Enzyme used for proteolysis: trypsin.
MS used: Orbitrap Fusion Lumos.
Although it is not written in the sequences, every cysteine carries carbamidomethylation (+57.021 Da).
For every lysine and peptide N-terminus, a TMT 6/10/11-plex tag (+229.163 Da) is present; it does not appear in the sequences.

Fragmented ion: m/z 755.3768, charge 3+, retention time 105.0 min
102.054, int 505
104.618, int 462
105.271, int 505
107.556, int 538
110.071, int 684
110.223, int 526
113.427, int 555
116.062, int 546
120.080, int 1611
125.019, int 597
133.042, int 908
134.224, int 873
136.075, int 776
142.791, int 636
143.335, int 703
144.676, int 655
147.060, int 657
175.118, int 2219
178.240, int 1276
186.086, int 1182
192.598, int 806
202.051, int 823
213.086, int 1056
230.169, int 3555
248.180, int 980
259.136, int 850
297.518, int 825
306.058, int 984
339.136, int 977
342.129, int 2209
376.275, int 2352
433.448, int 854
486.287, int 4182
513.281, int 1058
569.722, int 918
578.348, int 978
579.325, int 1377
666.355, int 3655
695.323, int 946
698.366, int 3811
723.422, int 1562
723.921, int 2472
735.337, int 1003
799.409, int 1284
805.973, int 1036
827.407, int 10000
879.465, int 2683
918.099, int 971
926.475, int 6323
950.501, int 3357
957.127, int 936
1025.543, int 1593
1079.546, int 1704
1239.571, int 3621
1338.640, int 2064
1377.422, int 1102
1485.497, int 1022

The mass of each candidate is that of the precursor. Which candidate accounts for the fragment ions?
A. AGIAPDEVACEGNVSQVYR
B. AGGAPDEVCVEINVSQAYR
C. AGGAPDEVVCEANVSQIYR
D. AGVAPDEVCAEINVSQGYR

Option: C; peptide: AGGAPDEVVCEANVSQIYR. In terms of matched b and y ions, the counts are 1 for A, 8 for B, 13 for C and 1 for D.

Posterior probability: 99%
Peak assignments:
- 102.054: imm. E
- 133.042: imm. C(cam)
- 136.075: imm. Y
- 175.118: y1+
- 186.086: internal-AN
- 213.086: internal-PD
- 230.169: intact tag
- 342.129: internal-PDE
- 486.287: b4+
- 579.325: y4+
- 666.355: y5+
- 698.366: b6+
- 799.409: a7+
- 827.407: b7+
- 879.465: y7+
- 926.475: b8+
- 950.501: y8+
- 1025.543: b9+
- 1079.546: y9+
- 1239.571: y10+
- 1338.640: y11+